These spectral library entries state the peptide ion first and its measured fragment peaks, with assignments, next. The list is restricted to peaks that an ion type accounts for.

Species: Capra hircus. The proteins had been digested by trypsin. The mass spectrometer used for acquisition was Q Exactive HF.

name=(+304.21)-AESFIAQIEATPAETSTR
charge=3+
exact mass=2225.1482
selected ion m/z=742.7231
mz  I(rel) %  label
175.120  31  y1
200.105  34  internal-AQ
376.248  29  b1
464.247  36  y4
505.287  31  b2
574.313  28  b3-18
592.320  41  b3
711.394  23  a4
721.382  33  b4-18
739.385  100  b4
761.384  61  y7
852.472  60  b5
923.514  30  b6
933.456  43  y9
1062.506  42  y10
1175.597  26  y11
Chance of being right: 99%

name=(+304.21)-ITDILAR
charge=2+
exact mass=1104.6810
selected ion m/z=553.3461
mz  I(rel) %  label
112.087  8  Imm-R-17
158.093  21  y1-17
175.119  92  y1
185.128  4  internal-LA
199.181  5  internal-IL-28
217.082  6  internal-TD
227.176  5  internal-IL
229.131  23  y2-17
246.157  14  y2
312.156  6  internal-TDI-18
330.166  29  internal-TDI
342.213  18  y3-17
359.239  16  y3
390.299  7  a1
418.292  34  b1
443.250  17  internal-TDIL
455.297  6  y4-17
472.324  100  y4
501.334  4  b2-18
570.327  5  y5-17
587.351  24  y5
616.357  4  b3-18
634.367  77  b3
688.400  43  y6
747.452  21  b4
860.526  7  b5
Chance of being right: 99%